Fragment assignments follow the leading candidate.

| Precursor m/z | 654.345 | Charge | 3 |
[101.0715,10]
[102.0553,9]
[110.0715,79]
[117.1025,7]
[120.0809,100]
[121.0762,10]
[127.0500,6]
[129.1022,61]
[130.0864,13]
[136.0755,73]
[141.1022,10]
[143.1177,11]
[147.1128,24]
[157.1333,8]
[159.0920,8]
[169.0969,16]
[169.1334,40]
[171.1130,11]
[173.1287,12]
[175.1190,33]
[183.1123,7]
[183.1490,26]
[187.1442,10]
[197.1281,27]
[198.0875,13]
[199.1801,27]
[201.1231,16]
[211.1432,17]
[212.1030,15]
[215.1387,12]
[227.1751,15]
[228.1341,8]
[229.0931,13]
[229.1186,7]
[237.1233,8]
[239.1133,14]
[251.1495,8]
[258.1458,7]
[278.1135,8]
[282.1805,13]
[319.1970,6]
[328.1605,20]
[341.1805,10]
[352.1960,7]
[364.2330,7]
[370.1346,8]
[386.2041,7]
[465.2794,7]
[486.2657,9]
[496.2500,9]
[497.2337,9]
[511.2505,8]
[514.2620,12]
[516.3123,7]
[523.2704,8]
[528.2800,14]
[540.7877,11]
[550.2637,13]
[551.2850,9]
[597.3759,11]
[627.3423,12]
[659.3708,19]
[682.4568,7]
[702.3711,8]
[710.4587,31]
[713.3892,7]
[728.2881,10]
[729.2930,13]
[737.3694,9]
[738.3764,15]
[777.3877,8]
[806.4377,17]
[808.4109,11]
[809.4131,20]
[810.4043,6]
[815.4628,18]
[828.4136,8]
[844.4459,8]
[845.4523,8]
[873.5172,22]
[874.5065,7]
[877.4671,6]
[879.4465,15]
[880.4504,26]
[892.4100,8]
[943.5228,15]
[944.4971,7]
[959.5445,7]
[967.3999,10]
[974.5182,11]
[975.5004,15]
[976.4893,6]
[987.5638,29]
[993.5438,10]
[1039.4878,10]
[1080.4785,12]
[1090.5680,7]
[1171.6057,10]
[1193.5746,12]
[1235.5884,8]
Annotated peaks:
  147.11 y1+
  550.26 y4+
  777.39 y6+
  892.41 y7+
  1039.49 y8+
  1235.59 y10+
  201.12 b2+
  528.28 b5+
  627.34 b6+
  129.10 y1-H2O+
  130.09 y1-NH3+
  258.15 y2-NH3+
  386.20 y3-NH3+
  486.27 y4-CH4SO+
  713.39 y6-CH4SO+
  828.41 y7-CH4SO+
  1171.61 y10-CH4SO+
  183.11 b2-H2O+
  282.18 b3-H2O+
  511.25 b5-NH3+
  806.44 b8-NH3+
  173.13 a2+
  101.07 immonium Q
  120.08 immonium F
Peptide: ISVNNVVPVFDNLM[Oxidation]QQK
Estimated probability: 99%
Modifications: oxidation on M14 | Chemical formula: C86H141N23O27S | Theoretical neutral mass: 1960.0088 Da | Matched intensity: 27% | Bonds covered: 9 of 16 | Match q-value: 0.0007 | Neutral mass: 1960.013 Da | Order taken from the database: I1-S2, V3-N5, P8-V9, N12-L13, M14-Q16

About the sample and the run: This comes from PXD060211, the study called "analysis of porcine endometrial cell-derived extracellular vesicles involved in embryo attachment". Source organism: Sus scrofa domesticus. Conditions of this sample: strain: primary endometrial cells; material: extracellular vesicles from cell culture medium; medium: DMEM without fetal bovine serum. Protease: trypsin. Instrument for these spectra: Q Exactive.